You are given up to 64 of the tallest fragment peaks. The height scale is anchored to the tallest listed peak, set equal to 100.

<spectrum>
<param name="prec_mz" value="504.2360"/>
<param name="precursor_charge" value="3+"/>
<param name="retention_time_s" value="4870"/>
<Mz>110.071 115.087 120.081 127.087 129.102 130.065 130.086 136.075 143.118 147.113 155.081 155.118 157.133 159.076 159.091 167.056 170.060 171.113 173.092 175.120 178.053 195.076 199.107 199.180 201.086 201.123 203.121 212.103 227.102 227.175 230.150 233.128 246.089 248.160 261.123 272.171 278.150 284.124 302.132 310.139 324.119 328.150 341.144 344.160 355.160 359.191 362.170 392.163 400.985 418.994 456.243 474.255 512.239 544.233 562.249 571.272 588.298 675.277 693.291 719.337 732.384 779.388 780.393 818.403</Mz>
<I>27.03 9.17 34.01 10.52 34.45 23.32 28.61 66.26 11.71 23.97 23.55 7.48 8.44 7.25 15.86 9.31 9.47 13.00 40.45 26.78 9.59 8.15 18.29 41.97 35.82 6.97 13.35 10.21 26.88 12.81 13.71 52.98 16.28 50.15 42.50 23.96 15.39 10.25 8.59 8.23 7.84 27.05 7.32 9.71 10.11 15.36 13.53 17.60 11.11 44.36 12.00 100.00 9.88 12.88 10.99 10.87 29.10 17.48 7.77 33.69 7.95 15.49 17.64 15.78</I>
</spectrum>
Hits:
  AETPYMVMNPETK (0.99)
Modified residues: none; Precursor error: +1.2 ppm; Matched intensity: 63%; Source protein: Cartilage intermediate layer protein 1 (CILP, O75339); Location: 306-318; Species: Homo sapiens; Neutral mass: 1509.686 Da; Order not shown by the fragments: A1-E2, P4-Y5, P10-E11
Fragment ions: 147.113 y1 +K, 248.160 y2 +T, 474.255 y4 +PE, 588.298 y5 +N, 719.337 y6 +M, 818.403 y7 +V, 201.086 b2 +AE, 302.132 b3 +T, 562.249 b5 +PY, 693.291 b6 +M, 129.102 y1-H2O, 130.086 y1-NH3, 230.150 y2-H2O, 359.191 y3-H2O, 456.243 y4-H2O, 571.272 y5-NH3, 284.124 b3-H2O, 675.277 b6-H2O, 173.092 a2, 171.113 internal-TP-CO, 199.107 internal-TP, 212.103 internal-NP, 227.102 internal-PE, 233.128 internal-PY-CO, 246.089 internal-MN, 261.123 internal-PY, 310.139 internal-ETP-H2O, 328.150 internal-ETP, 341.144 internal-NPE, 344.160 internal-TPY-H2O, 362.170 internal-TPY, 392.163 internal-PYM, 136.075 Y immonium

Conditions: Organism: Homo sapiens. Human articular cartilage from osteoarthritis patients with or without type 2 diabetes was profiled to find protein (and lipid) differences linked to the metabolic osteoarthritis/diabetes phenotype. The proteomic part uses label-free shotgun LC-MS/MS of cartilage digests. Recorded for this sample: material: cartilage tissue; clinical group: osteoarthritis; extract: tryptic peptide digest. Cleavage enzyme: trypsin. Recorded with HCD fragmentation (instrument: Q Exactive).